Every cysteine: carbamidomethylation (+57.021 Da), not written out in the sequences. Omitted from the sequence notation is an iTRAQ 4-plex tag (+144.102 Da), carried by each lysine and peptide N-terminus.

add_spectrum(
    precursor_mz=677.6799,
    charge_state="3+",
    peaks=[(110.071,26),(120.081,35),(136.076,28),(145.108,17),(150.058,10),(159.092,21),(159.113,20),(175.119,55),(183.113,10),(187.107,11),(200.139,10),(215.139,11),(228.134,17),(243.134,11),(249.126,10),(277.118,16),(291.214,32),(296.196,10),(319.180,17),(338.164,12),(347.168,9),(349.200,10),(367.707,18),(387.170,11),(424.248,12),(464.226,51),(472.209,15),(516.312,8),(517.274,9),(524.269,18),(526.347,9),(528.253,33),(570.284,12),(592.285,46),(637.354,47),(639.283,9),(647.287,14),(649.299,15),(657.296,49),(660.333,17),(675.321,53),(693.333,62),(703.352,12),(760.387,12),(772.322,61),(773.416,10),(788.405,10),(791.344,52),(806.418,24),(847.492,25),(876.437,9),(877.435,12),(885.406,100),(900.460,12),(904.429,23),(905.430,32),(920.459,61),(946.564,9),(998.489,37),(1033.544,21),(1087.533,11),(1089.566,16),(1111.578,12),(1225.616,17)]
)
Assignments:
| m/z | ion |
|---|---|
| 175.119 | y1 |
| 528.253 | y4 |
| 657.296 | y5 |
| 772.322 | y6 |
| 885.406 | y7 |
| 998.489 | y8 |
| 1111.578 | y9 |
| 1225.616 | y10 |
| 349.200 | b2 |
| 464.226 | b3 |
| 592.285 | b4 |
| 693.333 | b5 |
| 806.418 | b6 |
| 920.459 | b7 |
| 1033.544 | b8 |
| 639.283 | y5-H2O |
| 675.321 | b5-H2O |
| 788.405 | b6-H2O |
| 200.139 | IN-CO internal |
| 215.139 | TI internal |
| 228.134 | IN internal |
| 110.071 | Imm-H |
| 120.081 | Imm-F |
| 145.108 | tag ion |
Best hit: GFDQTINLILDESHER
Chance of being right: 99%
Modified residues: only the fixed ones
Monoisotopic mass: 2030.0191 Da
Backbone bonds with an ion: 12 of 15
Precursor neutral mass: 2030.018 Da
Order not shown by the fragments: G1-F2, S13-E15

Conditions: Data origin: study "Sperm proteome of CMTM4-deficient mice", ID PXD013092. The analysed material came from Mus musculus. Conditions of this sample: material: sperm; itraq mix: Cmtm4 knockout and wild type. Protein cleavage by trypsin. Spectra were acquired on Q Exactive.